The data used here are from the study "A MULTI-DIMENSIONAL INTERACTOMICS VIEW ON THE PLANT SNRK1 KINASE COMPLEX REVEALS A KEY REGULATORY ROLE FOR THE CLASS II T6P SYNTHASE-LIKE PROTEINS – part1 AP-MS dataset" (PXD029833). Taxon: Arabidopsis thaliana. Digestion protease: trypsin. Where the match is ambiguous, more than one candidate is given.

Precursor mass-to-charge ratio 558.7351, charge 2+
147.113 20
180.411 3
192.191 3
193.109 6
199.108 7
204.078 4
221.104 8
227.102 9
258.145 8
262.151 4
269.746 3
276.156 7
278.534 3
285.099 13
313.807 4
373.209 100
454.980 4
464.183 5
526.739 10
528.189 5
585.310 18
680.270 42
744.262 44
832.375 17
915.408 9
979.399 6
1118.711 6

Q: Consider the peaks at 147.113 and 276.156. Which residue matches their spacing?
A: A difference of 129.043 is observed; it matches glutamate (E), residue mass 129.043.

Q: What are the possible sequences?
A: HM(+15.99)NETDPEK
Posterior probability: 99%

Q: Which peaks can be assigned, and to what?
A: 147.113 [y1]; 276.156 [y2]; 373.209 [y3]; 832.375 [y7]; 979.399 [y8]; 285.099 [b2]; 528.189 [b4]; 744.262 [b6]; 258.145 [y2-H2O]; 915.408 [y8-CH4SO]; 221.104 [b2-CH4SO]; 526.739 [p-CH4SO++]; 199.108 [internal PE-CO]; 227.102 [internal PE]